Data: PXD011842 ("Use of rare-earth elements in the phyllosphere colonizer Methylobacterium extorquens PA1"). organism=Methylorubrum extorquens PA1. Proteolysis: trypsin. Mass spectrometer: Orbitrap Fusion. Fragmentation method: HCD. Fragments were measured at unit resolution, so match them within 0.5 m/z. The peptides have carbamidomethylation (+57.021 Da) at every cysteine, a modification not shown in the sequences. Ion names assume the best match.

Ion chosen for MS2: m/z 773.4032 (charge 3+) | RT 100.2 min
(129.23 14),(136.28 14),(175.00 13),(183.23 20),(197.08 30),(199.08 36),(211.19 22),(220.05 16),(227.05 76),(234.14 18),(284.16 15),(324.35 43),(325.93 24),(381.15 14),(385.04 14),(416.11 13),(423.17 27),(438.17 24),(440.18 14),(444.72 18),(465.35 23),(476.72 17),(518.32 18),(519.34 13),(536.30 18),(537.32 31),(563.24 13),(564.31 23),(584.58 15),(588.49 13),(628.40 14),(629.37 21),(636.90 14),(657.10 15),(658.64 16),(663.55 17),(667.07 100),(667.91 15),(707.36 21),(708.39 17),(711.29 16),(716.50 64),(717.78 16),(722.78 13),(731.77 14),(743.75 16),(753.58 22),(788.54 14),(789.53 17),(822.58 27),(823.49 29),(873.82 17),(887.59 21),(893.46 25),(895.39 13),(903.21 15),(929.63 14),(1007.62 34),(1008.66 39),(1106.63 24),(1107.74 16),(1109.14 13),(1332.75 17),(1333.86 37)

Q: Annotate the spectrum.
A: 234.14 [y2 +SK] | 381.15 [y3 +F] | 438.17 [y4 +G] | 537.32 [y5 +V] | 707.36 [y7 +AV] | 822.58 [y8 +D] | 893.46 [y9 +A] | 1007.62 [y10 +N] | 1106.63 [y11 +V] | 1332.75 [y13 +PE] | 667.07 [y13 2+] | 716.50 [y14 2+ +V] | 465.35 [b4] | 564.31 [b5 +V] | 887.59 [b8 +PLI] | 129.23 [y1-H2O] | 536.30 [a5] | 1107.74 [y11 isotope]

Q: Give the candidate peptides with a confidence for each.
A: YDADVPLIVPEVNADAVVGFSK
Estimated probability: 0.99

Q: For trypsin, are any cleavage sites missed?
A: Missed cleavages: none.

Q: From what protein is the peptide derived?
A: Aspartate-semialdehyde dehydrogenase (asd, A0AAX3W9M7), residues 100 to 121; the same sequence is also encoded elsewhere (other genes: 1).

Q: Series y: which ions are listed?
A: y2, y3, y4, y5, y7, y8, y9, y10, y11, y13 and y14.